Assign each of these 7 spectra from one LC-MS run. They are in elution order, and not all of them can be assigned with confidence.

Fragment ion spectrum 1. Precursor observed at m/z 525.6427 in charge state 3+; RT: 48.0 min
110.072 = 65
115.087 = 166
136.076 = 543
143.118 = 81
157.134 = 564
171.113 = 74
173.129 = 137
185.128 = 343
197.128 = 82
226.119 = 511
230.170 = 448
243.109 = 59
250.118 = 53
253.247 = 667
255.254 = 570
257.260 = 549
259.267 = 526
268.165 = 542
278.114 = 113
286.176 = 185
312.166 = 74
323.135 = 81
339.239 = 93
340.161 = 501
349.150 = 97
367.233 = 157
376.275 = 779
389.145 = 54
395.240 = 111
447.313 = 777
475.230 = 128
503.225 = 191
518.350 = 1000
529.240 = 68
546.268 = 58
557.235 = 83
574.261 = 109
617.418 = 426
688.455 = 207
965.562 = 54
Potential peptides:
- ALTVPQNYAVAAK(tmt) (prob. 0.99)
Peak labels:
136.08: immonium Y
143.12: internal AV-CO
157.13: a2
171.11: internal AV
185.13: b2
197.13: internal VP
226.12: internal PQ
230.17: tag ion
243.11: internal QN
250.12: internal NY-CO
268.17: b3-H2O
278.11: internal NY
286.18: b3
340.16: internal PQN
349.15: internal NYA
367.23: b4-H2O
376.28: y1
447.31: y2
503.23: internal PQNY
518.35: y3
574.26: internal PQNYA
617.42: y4
688.46: y5
965.56: y7

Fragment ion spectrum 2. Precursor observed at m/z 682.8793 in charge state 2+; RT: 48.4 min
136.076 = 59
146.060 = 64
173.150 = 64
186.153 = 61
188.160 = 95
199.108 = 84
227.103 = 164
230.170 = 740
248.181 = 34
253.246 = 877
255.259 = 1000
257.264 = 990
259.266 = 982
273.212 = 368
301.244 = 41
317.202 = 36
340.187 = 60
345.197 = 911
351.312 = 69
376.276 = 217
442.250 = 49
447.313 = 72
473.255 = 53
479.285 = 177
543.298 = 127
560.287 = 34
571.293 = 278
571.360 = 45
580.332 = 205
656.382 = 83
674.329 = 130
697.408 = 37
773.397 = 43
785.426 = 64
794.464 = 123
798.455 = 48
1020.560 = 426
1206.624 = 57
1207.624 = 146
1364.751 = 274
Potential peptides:
- [+229.1629]-DPELTTCK[+229.1629] (prob. 0.85)
Peak labels:
230.17: tag ion
317.20: a1
340.19: internal PEL
345.20: b1
376.28: y1
442.25: b2
479.29: y2
543.30: a3
571.29: b3
580.33: y3
785.43: b5
794.46: y5
1020.56: y7
1364.75: precursor

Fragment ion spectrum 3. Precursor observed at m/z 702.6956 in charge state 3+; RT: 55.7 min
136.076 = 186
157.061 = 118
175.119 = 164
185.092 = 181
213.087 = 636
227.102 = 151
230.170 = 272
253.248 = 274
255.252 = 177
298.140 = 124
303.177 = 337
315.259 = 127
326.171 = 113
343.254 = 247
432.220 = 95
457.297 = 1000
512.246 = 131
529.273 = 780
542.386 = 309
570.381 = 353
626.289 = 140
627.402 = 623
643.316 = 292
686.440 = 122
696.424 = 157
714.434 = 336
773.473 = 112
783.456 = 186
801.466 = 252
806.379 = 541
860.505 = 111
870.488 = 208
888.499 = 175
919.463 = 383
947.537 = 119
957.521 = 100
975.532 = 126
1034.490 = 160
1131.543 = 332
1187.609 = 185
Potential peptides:
- (tmt)-LNIGSSSSPDIYNPEAGR (prob. 0.75)
Peak labels:
136.08: immonium Y
175.12: y1
185.09: internal SP
213.09: internal PD
227.10: internal PE
230.17: tag ion
298.14: internal PEA
303.18: y3
315.26: a1
326.17: internal PDI
343.25: b1
432.22: y4
457.30: b2
512.25: y5-NH3
529.27: y5
542.39: a3
570.38: b3
626.29: y6-NH3
627.40: b4
643.32: y6
686.44: a5
696.42: b5-H2O
714.43: b5
773.47: a6
783.46: b6-H2O
801.47: b6
806.38: y7
860.51: a7
870.49: b7-H2O
888.50: b7
919.46: y8
947.54: a8
957.52: b8-H2O
975.53: b8
1034.49: y9
1131.54: y10
1187.61: b10

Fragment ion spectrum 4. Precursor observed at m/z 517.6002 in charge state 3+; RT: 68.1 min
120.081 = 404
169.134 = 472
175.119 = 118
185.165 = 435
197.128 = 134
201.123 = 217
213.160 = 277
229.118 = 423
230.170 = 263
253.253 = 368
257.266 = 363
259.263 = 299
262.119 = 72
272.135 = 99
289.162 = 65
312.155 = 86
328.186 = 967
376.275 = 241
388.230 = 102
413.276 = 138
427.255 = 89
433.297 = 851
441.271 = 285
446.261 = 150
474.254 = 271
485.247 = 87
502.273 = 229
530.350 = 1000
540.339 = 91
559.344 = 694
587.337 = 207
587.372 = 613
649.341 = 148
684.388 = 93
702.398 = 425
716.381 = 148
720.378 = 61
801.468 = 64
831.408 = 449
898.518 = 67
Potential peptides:
- (tmt)-D(-h2o)FLEDAFNVNR (prob. 0.90)
Peak labels:
120.08: immonium F
175.12: y1
230.17: tag ion
272.14: y2-NH3
289.16: y2
388.23: y3
446.26: a2
474.25: b2
485.25: y4-NH3
502.27: y4
559.34: a3
587.34: b3
649.34: y5
716.38: b4
720.38: y6
831.41: b5

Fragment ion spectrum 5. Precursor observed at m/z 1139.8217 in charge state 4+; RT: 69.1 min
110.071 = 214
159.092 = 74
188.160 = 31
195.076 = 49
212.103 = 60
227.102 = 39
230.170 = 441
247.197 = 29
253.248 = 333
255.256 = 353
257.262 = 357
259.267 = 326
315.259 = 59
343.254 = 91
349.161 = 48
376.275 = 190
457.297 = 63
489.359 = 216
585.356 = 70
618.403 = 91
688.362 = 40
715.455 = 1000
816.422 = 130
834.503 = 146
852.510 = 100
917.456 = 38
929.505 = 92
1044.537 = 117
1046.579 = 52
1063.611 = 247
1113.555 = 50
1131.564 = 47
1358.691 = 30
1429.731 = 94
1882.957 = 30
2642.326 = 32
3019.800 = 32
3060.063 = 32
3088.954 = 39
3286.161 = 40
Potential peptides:
- [+229.1629]-LNQCQLDSINALEPDHRVESEAGLTETWNPNHPELK[+229.1629] (prob. 0.90)
Peak labels:
110.07: immonium H
159.09: immonium W
212.10: internal NP
227.10: internal EP
230.17: tag ion
315.26: a1
343.25: b1
349.16: internal PNH
376.28: y1
457.30: b2
489.36: y2
585.36: b3
618.40: y3
688.36: b4
715.46: y4
816.42: b5
834.50: y5-H2O
852.51: y5
929.51: b6
1044.54: b7
1046.58: y7-NH3
1063.61: y7
1113.56: b8-H2O
1131.56: b8
1358.69: b10
1429.73: b11

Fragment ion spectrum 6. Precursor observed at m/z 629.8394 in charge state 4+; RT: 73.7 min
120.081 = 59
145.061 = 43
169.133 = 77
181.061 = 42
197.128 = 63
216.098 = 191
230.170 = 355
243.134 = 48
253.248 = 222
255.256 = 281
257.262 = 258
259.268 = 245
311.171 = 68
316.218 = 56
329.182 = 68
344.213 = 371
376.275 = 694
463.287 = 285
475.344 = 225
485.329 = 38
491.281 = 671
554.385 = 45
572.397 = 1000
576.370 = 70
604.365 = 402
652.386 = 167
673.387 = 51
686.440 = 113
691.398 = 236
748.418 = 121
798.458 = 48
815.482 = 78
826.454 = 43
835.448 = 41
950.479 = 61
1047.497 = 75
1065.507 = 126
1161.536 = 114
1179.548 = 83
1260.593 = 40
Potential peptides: unknown

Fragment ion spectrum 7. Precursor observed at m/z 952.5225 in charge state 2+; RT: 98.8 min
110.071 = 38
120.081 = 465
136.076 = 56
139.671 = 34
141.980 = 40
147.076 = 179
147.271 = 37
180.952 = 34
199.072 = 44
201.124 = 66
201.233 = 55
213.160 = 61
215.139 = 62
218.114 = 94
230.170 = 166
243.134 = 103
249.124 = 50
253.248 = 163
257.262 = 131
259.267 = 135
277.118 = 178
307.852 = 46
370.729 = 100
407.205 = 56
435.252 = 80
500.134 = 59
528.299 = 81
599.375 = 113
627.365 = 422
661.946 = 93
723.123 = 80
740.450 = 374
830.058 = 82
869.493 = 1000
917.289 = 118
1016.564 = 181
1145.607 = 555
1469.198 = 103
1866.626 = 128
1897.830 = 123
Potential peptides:
- (tmt)-PNSVLEFEIEVLSAQ (prob. 0.90)
Peak labels:
120.08: immonium F
147.08: y1
201.12: internal LS
213.16: internal VL
215.14: internal LE-CO
218.11: y2
230.17: tag ion
243.13: internal LE
249.12: internal EF-CO
277.12: internal EF
528.30: b3
599.38: a4
627.37: b4
740.45: b5
869.49: b6
1016.56: b7
1145.61: b8

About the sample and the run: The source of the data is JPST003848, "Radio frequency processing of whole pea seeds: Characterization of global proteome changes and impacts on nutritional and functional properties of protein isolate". In terms of species, the sample is from Lathyrus oleraceus subsp. oleraceus. Recorded for this sample: material: seed protein isolate. The proteins had been digested by trypsin. Which instrument? Q Exactive.